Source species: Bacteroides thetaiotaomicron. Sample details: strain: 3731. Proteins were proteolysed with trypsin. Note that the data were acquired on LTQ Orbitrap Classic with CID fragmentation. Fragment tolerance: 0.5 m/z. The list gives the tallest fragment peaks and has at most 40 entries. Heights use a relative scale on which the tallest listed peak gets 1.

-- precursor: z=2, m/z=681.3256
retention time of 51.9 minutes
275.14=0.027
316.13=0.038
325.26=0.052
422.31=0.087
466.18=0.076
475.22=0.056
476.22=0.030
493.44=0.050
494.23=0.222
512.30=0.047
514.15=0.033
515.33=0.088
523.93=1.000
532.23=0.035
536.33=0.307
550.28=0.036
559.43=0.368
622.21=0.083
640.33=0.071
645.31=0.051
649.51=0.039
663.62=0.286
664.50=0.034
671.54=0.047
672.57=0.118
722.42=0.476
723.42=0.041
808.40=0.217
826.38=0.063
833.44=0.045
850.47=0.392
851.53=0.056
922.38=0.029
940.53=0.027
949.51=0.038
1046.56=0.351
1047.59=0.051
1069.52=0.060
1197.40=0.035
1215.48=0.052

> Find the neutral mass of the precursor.
The value is 1360.637 Da, the product of (m/z − 1.00728) and 2.

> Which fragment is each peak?
ion	m/z
y2+	275.14
b3+	316.13
y3+	422.31
y7++	475.22
b5-H2O+	494.23
b5+	512.30
y8++	523.93
y4+	536.33
y9++	559.43
b6-H2O+	622.21
b6+	640.33
p-H2O++	672.57
y5+	722.42
y5+ M+1	723.42
b7-H2O+	808.40
b7+	826.38
y6-NH3+	833.44
y6+	850.47
y6+ M+1	851.53
b8-H2O+	922.38
b8+	940.53
y7+	949.51
y8+	1046.56
y8+ M+1	1047.59
b9-H2O+	1069.52

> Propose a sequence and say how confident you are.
{"EDAPVQWNFQK": "99%"}

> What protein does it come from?
Glutathione peroxidase (bsaA, A0A174LZK1), residues 139 to 149 (other genes whose proteins hold it: 3).

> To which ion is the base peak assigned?
Peak at m/z 523.93, assigned y8++: the last 8 residues (PVQWNFQK), charge 2+.

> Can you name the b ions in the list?
b3, b5, b6, b7 and b8.

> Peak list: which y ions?
y2, y3, y4, y5, y6, y7, y8 and y9.